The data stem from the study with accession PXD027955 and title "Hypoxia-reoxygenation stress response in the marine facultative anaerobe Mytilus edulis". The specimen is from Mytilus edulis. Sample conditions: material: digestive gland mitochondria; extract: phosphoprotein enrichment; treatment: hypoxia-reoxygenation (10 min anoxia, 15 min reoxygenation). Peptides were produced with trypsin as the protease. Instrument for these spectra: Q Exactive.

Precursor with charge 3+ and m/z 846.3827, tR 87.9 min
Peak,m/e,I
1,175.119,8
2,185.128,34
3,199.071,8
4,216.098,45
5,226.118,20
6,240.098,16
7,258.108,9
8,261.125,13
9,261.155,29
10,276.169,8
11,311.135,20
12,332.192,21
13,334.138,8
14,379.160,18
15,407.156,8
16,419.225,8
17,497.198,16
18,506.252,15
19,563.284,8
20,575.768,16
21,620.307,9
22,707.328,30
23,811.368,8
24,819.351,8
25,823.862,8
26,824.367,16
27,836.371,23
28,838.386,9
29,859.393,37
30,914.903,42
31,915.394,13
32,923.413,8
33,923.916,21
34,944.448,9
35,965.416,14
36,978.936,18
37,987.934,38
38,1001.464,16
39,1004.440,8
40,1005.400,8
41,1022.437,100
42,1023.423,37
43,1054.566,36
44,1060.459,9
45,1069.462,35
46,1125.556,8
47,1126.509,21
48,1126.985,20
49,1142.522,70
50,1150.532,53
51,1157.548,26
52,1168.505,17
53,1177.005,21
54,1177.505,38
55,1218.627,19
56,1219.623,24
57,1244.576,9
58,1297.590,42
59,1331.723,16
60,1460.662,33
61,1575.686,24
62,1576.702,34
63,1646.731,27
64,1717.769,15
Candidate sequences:
- AITNYEQAADYFKGEESNSSANK | 0.99
Modified residues: none | Error: -3.6 ppm | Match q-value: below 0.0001 | Protein's organism: Mytilus edulis | Precursor neutral mass: 2536.126 Da | Residues the ladder does not order: A1-I2, T3-N4, N22-K23
Fragment assignments: {"b2": 185.128, "internal TN": 216.098, "internal EQ-H2O": 240.098, "internal EQ": 258.108, "y2": 261.155, "internal FK": 276.169, "y3": 332.192, "internal TNY": 379.160, "internal NYE": 407.156, "y4": 419.225, "internal ADYF": 497.198, "y5": 506.252, "b5": 563.284, "y11 2+": 575.768, "y6": 620.307, "y7": 707.328, "y8-NH3": 819.351, "y15 2+": 823.862, "y8": 836.371, "y16 2+": 859.393, "y17-NH3 2+": 914.903, "y17 2+": 923.413, "b9-H2O": 944.448, "y9": 965.416, "y18-H2O 2+": 978.936, "y18 2+": 987.934, "y10-H2O": 1004.440, "y10-NH3": 1005.400, "y10": 1022.437, "b10-NH3": 1060.459, "y19 2+": 1069.462, "y11": 1150.532, "y21-NH3 2+": 1168.505, "y21 2+": 1177.005, "y21 2+ M+1": 1177.505, "y12": 1297.590, "y13": 1460.662, "y14": 1575.686, "y14 M+1": 1576.702, "y15": 1646.731, "y16": 1717.769}